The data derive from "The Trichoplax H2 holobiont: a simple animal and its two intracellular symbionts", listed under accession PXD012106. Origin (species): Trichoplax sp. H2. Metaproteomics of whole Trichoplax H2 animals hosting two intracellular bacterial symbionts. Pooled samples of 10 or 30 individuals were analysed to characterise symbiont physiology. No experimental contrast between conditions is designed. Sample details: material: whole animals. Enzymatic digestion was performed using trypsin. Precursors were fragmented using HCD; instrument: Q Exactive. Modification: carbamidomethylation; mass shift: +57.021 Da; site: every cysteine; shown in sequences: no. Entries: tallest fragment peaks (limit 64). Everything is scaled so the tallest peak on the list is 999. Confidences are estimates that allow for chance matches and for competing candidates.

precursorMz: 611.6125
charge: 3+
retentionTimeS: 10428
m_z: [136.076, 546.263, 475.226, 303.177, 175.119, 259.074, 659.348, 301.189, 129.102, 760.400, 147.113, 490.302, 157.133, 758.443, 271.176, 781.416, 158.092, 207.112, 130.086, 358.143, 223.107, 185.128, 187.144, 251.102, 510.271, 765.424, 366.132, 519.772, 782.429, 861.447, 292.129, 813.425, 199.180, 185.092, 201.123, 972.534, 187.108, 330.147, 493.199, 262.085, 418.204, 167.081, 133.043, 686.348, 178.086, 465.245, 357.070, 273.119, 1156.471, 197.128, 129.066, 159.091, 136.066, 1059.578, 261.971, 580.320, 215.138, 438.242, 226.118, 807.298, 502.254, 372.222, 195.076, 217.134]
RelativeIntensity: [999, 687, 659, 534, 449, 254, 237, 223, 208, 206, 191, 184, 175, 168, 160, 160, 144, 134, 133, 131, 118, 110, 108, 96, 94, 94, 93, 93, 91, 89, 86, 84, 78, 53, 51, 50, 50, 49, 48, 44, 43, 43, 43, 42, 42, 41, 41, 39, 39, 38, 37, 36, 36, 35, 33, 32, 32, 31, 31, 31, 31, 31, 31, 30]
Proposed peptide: AGYSNATCFTTLAGDGAR
Confidence: 99%
Modifications: only the fixed ones; Formula: C76H117N23O28S; Calculated mass: 1831.8159 Da; Share of listed intensity explained: 60%; Backbone bonds with an ion: 11 of 17; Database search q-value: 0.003; Source protein: Galactokinase (TRIADDRAFT_53667, B3RPU6); Position in protein: 366-383; Observed mass: 1831.816 Da; Order not fixed by the main ion series: A1-G2, S4-N5, A6-F9, G16-A17
Peaks accounted for:
- 129.07: b2
- 133.04: imm. C(cam)
- 136.08: imm. Y
- 157.13: int LA-CO
- 158.09: y1-NH3
- 175.12: y1
- 185.13: int LA
- 187.14: int TL-CO
- 197.13: int TL-H2O
- 215.14: int TL
- 223.11: int YS-CO
- 251.10: int YS
- 262.09: int TC
- 273.12: int SNA
- 292.13: b3
- 303.18: y3
- 418.20: y4
- 475.23: y5
- 493.20: b5
- 546.26: y6
- 659.35: y7
- 760.40: y8
- 861.45: y9
- 1156.47: b11-H2O